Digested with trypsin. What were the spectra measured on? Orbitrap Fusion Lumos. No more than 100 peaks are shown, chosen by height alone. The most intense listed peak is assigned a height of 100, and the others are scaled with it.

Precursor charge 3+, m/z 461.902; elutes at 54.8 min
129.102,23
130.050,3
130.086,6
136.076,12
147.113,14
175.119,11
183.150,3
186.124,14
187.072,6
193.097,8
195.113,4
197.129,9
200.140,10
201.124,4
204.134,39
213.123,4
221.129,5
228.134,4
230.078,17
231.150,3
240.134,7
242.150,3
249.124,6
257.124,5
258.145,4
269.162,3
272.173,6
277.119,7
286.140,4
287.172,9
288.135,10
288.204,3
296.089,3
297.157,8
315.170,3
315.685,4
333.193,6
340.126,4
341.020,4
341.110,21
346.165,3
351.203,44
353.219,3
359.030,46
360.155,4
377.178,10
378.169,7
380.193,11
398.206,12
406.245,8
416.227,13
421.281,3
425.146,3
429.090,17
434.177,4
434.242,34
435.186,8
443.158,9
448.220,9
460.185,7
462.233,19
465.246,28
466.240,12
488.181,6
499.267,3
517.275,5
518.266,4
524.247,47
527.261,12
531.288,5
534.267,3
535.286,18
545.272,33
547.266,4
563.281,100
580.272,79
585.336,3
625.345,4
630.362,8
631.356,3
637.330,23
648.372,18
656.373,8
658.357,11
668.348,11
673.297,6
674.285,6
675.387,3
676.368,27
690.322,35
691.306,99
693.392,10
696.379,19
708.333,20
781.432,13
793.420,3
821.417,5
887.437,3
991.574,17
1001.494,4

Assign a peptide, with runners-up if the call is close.
* KGTFEIQDNFGK	99%

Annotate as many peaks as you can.
563.281 = b5; 691.306 = y6-NH3; 580.272 = y5; 351.203 = y3; 204.134 = y2; 690.322 = y6-H2O; 434.242 = b4; 545.272 = b5-H2O; 465.246 = y4; 676.368 = b6; 129.102 = y1-H2O; 708.333 = y6; 648.372 = a6; 535.286 = a5; 230.078 = int DN; 186.124 = b2; 147.113 = y1; 416.227 = b4-H2O; 658.357 = b6-H2O; 448.220 = y4-NH3; 287.172 = b3; 435.186 = int GTFE; 406.245 = a4; 277.119 = int FE; 378.169 = int TFE; 130.086 = y1-NH3; 333.193 = y3-H2O; 249.124 = int TF; 221.129 = int TF-CO; 821.417 = y7; 360.155 = int TFE-H2O; 269.162 = b3-H2O; 242.150 = int IQ
Likely co-fragmented peptide: GYTAPIIHNEIR, 3+, precursor 461.92. Ions: 175.119 = y1; 288.204 = y2; 531.288 = y4; 668.348 = y5; 781.432 = y6; 991.574 = y8